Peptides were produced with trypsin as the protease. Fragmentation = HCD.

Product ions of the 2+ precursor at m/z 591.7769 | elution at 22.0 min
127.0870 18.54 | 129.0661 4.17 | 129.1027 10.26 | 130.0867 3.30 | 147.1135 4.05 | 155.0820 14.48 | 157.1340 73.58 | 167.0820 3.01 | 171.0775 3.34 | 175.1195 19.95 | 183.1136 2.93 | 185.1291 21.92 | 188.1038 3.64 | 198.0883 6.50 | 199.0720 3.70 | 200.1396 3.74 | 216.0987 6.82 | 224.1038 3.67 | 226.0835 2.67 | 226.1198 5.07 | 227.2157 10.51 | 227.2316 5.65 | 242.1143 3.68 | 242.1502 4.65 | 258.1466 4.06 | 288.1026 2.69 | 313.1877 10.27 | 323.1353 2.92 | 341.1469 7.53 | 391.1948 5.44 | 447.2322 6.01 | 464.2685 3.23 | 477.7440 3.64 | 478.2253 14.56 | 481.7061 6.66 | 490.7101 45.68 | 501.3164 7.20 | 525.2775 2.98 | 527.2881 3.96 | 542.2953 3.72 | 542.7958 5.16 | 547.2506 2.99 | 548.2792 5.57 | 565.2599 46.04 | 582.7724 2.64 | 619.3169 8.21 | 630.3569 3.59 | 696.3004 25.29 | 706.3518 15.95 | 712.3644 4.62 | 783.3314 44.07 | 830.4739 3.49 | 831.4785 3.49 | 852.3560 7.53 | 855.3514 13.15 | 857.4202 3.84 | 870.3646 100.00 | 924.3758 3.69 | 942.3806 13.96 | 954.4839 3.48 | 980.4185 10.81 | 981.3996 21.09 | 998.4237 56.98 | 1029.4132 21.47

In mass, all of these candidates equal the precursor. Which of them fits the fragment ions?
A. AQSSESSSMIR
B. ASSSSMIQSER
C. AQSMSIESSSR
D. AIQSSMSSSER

Final answer: D, AIQSSMSSSER. Totals of matched b and y ions: 1 for A, 2 for B, 2 for C and 10 for D.

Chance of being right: 0.99
Explained peaks:
157.1340 → a2
175.1195 → y1
185.1291 → b2
188.1038 → int. QS-CO
198.0883 → int. QS-H2O
216.0987 → int. QS
242.1502 → int. IQ
313.1877 → b3
391.1948 → y3
478.2253 → y4
490.7101 → y9-H2O++
547.2506 → y5-H2O
565.2599 → y5
582.7724 → prec-H2O++
696.3004 → y6
783.3314 → y7
852.3560 → y8-H2O
870.3646 → y8
980.4185 → y9-H2O
981.3996 → y9-NH3
998.4237 → y9